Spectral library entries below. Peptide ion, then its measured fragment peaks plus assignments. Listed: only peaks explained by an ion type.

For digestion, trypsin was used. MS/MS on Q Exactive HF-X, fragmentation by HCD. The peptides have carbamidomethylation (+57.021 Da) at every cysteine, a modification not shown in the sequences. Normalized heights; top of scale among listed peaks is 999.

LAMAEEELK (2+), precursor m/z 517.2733
157.136(999) "a2+"
185.131(669) "b2+"
849.410(616) "y7+"
718.371(481) "y6+"
920.451(340) "y8+"
104.055(233) "Imm-M"
647.333(180) "y5+"
129.104(140) "y1-H2O+"
260.201(135) "y2+"
175.093(120) "AM-CO internal"
147.115(104) "y1+"
203.088(80) "AM internal"
371.234(70) "y3-H2O+"
389.246(66) "y3+"
102.057(56) "Imm-E"
130.088(52) "y1-NH3+"
459.180(48) "AEEE internal"
Estimated probability: 99%

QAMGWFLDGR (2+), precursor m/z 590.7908
607.328(999) "y5+"
232.144(857) "y2+"
581.785(790) "p-H2O++"
850.434(731) "y7+"
981.474(622) "y8+"
159.094(460) "Imm-W"
182.095(376) "b2-H2O+"
460.259(339) "y4+"
120.083(339) "Imm-F"
104.055(302) "Imm-M"
172.110(290) "a2+"
200.106(261) "b2+"
173.058(260) "DG internal"
314.121(242) "b3-NH3+"
793.410(237) "y6+"
347.173(226) "y3+"
175.122(187) "y1+"
557.224(173) "b5-NH3+"
371.142(143) "b4-NH3+"
244.112(130) "GW internal"
101.073(129) "a1+"
145.063(127) "DG-CO internal"
1052.511(123) "y9+"
331.147(122) "b3+"
931.427(116) "b8-H2O+"
Estimated probability: 99%

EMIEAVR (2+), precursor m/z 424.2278
474.274(999) "y4+"
102.057(700) "a1+"
587.360(612) "y5+"
345.229(542) "y3+"
233.099(340) "a2+"
175.122(329) "y1+"
456.263(148) "y4-H2O+"
274.191(136) "y2+"
261.095(118) "b2+"
Estimated probability: 99%

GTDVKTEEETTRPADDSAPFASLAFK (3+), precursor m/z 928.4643
1142.063(999) "y21++"
129.104(619) "y1-H2O+"
274.107(604) "b3+"
922.465(469) "p-H2O+++"
345.181(448) "a4+"
294.185(416) "y2+"
373.177(392) "b4+"
1206.115(346) "y22++"
837.432(342) "y23+++"
147.115(331) "y1+"
952.444(297) "b18++"
1091.539(285) "y20++"
256.097(281) "b3-H2O+"
120.083(245) "Imm-F"
461.279(235) "y4-NH3+"
816.388(218) "b15++ isotope"
365.224(212) "y3+"
1250.631(185) "y12-H2O+"
1027.017(170) "y19++"
815.893(169) "b15++"
880.506(168) "y8+"
873.404(162) "b16++"
1436.724(159) "y14+"
1245.599(157) "b24++"
962.497(155) "y18++"
897.964(145) "y17++"
1038.577(139) "y10+"
674.331(130) "b12++"
602.330(124) "b6+"
228.173(120) "VK internal"
875.776(113) "y24+++"
130.089(100) "y1-NH3+"
Estimated probability: 99%

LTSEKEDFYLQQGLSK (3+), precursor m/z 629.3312
136.078(999) "Imm-Y"
773.464(529) "y7+"
129.104(498) "y1-H2O+"
660.377(458) "y6+"
187.147(453) "a2+"
215.142(413) "b2+"
643.351(373) "y6-NH3+"
950.459(361) "b8+"
120.083(345) "Imm-F"
532.317(297) "y5+"
234.148(290) "y2+"
404.257(273) "y4+"
1113.523(209) "b9+"
836.427(203) "y14++"
886.950(186) "y15++"
936.528(176) "y8+"
147.115(170) "y1+"
515.291(161) "y5-NH3+"
642.367(144) "y6-H2O+"
101.073(139) "Imm-Q"
803.386(138) "b7+"
728.387(103) "y12++"
216.137(94) "y2-H2O+"
1327.673(90) "y11+"
242.153(89) "LQ internal"
1198.623(85) "y10+"
130.089(84) "y1-NH3+"
197.131(82) "b2-H2O+"
258.148(67) "y5-NH3++"
347.235(66) "y3+"
1083.596(65) "y9+"
827.919(59) "y14-NH3++"
Estimated probability: 99%